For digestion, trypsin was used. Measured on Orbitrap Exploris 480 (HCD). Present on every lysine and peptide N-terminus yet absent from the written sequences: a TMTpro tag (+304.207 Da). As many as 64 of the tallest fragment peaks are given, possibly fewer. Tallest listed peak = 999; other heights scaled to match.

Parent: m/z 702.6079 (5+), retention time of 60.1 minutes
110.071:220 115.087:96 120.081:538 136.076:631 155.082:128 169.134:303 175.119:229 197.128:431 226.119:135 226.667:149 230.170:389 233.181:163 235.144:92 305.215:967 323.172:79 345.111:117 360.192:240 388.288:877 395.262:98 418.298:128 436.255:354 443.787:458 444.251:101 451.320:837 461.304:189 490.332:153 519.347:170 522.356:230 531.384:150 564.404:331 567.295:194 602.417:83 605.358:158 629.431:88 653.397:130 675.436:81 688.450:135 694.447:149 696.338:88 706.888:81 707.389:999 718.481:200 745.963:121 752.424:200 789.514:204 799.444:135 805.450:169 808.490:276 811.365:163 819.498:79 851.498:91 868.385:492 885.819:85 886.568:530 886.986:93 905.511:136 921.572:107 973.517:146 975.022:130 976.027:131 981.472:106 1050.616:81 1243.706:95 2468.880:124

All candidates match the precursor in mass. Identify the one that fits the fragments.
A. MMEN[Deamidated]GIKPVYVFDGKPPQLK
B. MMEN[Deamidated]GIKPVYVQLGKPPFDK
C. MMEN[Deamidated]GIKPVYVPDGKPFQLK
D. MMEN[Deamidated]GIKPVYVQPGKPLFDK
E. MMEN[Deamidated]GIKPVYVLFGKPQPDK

A, namely MMEN[Deamidated]GIKPVYVFDGKPPQLK. Matched ions (b and y): 18 for A, 11 for B, 12 for C, 11 for D and 11 for E.

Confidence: 99%
Matched peaks: {"120.081": "immonium F", "136.076": "immonium Y", "169.134": "internal PV-CO", "197.128": "internal PV", "226.119": "internal PQ", "305.215": "whole tag", "323.172": "internal PPQ", "360.192": "internal PVY", "395.262": "y4++", "436.255": "b1", "443.787": "y5++", "451.320": "y1", "490.332": "internal GK", "564.404": "y2", "567.295": "b2", "605.358": "internal DGK", "629.431": "internal KPV", "675.436": "y3-NH3", "688.450": "y7++", "696.338": "b3", "707.389": "b7++", "745.963": "y8++", "752.424": "internal FDGK", "789.514": "y4", "805.450": "b9++", "811.365": "b4", "819.498": "y9++", "868.385": "b5", "886.568": "y5", "886.986": "b10++", "981.472": "b6"}